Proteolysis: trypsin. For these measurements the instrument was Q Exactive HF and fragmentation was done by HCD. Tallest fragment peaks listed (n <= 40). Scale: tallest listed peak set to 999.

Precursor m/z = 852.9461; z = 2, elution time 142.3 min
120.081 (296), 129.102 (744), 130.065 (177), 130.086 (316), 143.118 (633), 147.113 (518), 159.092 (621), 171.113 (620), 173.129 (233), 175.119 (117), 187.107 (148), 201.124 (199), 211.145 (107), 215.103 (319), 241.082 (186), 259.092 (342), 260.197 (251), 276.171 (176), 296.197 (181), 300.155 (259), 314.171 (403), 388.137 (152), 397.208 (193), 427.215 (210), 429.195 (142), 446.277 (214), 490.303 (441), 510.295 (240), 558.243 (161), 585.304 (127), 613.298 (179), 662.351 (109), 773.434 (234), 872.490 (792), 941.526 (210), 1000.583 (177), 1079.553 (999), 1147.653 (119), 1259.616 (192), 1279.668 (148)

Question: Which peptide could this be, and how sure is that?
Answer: GLEEEFKPLTDWLK
Match probability: 99%

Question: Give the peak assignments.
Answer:
147.113: y1 +K
260.197: y2 +L
446.277: y3 +W
662.351: y5 +TD
872.490: y7 +PL
1000.583: y8 +K
1147.653: y9 +F
171.113: b2 +GL
300.155: b3 +E
429.195: b4 +E
558.243: b5 +E
1259.616: b11
129.102: y1-H2O
130.086: y1-NH3
143.118: a2
211.145: internal PL
241.082: internal EE-H2O
259.092: internal EE
276.171: internal FK
388.137: internal EEE
613.298: internal PLTDW
120.081: immonium F
159.092: immonium W